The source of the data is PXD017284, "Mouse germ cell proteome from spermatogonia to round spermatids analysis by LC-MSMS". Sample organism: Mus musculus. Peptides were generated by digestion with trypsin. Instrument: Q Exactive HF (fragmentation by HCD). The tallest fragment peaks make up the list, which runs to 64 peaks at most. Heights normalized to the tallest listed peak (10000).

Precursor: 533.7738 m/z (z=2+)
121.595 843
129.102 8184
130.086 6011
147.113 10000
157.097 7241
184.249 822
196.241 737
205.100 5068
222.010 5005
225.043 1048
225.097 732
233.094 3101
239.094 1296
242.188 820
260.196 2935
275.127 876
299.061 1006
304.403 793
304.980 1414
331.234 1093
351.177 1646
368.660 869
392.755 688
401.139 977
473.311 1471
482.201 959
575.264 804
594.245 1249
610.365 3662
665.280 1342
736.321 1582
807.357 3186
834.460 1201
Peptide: TMSHHAAALK
Conf.: confident
Alternative assignments: none
Molecular formula: C45H75N15O13S; Mass error: -5.5 ppm; Intensity explained: 70%; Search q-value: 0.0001; Organism: Mus musculus; Precursor neutral mass: 1065.533 Da
Labelled peaks: y1-H2O 129.102 | y1-NH3 130.086 | y1 147.113 | a2 205.100 | SH internal 225.097 | b2 233.094 | y2-H2O 242.188 | y2 260.196 | HH internal 275.127 | y3 331.234 | HAAA internal 351.177 | b7 2+ 368.660 | y5 473.311 | b5 594.245 | y6 610.365 | b6 665.280 | b7 736.321 | b8 807.357 | y8 834.460